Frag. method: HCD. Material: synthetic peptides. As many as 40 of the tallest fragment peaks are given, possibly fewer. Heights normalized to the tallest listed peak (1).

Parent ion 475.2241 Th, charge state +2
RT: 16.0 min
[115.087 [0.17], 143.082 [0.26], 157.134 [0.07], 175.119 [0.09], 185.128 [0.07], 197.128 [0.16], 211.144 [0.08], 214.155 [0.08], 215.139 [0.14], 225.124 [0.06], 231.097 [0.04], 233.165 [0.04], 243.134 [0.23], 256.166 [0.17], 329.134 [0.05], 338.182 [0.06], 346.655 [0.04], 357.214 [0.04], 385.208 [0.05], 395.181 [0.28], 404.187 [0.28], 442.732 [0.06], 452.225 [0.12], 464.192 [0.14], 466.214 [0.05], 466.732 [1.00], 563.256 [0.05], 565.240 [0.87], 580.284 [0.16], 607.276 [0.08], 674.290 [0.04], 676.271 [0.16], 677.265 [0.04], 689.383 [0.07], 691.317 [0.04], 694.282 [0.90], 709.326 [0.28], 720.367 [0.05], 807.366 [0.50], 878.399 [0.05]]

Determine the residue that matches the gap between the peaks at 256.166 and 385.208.
Measured gap 129.042 versus residue mass 129.043: a match to glutamate (E).

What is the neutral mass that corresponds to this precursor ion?
Neutral mass = 2 × (m/z − 1.00728) = 948.434 Da.

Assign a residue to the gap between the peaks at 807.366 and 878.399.
The residue matching the gap of 71.033 is alanine (A), residue mass 71.037.

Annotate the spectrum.
175.119 is y1 +R, 464.192 is y3 +C[+57.0215]E, 565.240 is y4 +T, 694.282 is y5 +E, 807.366 is y6 +L, 404.187 is y6^2, 878.399 is y7 +A, 143.082 is b2 +AA, 256.166 is b3 +L, 385.208 is b4 +E, 676.271 is y5-H2O, 395.181 is y6-H2O^2, 115.087 is a2, 357.214 is a4, 466.214 is prec-H2O^2, 157.134 is internal AL-CO, 185.128 is internal AL, 215.139 is internal LE-CO, 225.124 is internal LE-H2O, 231.097 is internal ET, 243.134 is internal LE

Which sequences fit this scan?
AALETC[+57.0215]ER
Est. probability: 99%
Could also be: none close

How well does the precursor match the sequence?
Expected m/z 475.2240; deviation +0.2 ppm.